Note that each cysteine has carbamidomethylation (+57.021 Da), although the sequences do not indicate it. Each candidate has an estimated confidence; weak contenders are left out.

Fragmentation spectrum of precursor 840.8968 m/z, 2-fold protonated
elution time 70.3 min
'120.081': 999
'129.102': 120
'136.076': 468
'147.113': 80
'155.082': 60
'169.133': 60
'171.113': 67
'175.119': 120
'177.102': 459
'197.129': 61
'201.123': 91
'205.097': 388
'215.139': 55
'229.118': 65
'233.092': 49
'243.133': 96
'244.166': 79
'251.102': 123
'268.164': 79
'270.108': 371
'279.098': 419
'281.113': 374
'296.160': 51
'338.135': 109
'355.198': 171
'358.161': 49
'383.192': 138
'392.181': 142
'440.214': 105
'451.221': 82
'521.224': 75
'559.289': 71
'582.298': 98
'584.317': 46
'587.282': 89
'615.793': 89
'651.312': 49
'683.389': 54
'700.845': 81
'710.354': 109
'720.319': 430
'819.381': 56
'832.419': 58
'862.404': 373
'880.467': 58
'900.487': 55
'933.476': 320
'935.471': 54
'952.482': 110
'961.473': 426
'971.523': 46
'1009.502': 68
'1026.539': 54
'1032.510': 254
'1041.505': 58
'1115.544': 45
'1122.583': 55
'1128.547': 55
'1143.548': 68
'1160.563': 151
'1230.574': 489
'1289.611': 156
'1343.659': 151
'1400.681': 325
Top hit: YDIEQGRVPGDIGFD - 99%
Error: -0.0 ppm
Share of listed intensity explained: 82%
Backbone bonds with an ion: 10 of 14
Protein match: Light harvesting complex protein (LHCP33, D8LKC5)
Species: Ectocarpus siliculosus
Residues the ladder does not order: Y1-D2, G6-R7, P9-G10, F14-D15
Peaks accounted for:
m/z 120.081: imm. F
m/z 136.076: imm. Y
m/z 155.082: int(PG)
m/z 169.133: int(VP-CO)
m/z 171.113: int(IG)
m/z 177.102: int(GF-CO)
m/z 197.129: int(VP)
m/z 201.123: int(DI-CO)
m/z 205.097: int(GF)
m/z 215.139: int(IE-CO)
m/z 229.118: int(DI)
m/z 243.133: int(IE)
m/z 251.102: a2
m/z 270.108: int(PGD)
m/z 279.098: b2
m/z 281.113: y2
m/z 338.135: y3
m/z 358.161: int(DIE)
m/z 383.192: int(PGDI)
m/z 392.181: b3
m/z 440.214: int(PGDIG)
m/z 451.221: y4
m/z 521.224: b4
m/z 587.282: int(PGDIGF)
m/z 615.793: b11++
m/z 700.845: b13++
m/z 720.319: y7
m/z 819.381: y8
m/z 862.404: b7
m/z 933.476: a8
m/z 961.473: b8
m/z 1032.510: y10
m/z 1041.505: b9-NH3
m/z 1115.544: b10
m/z 1143.548: y11-NH3
m/z 1160.563: y11
m/z 1230.574: b11
m/z 1289.611: y12
m/z 1343.659: b12
m/z 1400.681: b13

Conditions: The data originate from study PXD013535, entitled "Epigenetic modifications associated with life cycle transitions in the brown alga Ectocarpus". Source organism: Ectocarpus siliculosus. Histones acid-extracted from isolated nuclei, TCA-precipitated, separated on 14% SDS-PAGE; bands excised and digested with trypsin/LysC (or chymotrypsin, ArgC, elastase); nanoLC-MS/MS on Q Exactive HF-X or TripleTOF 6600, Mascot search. Digestion of the proteins employed trypsin. Instrument and fragmentation method: Q Exactive HF-X, HCD.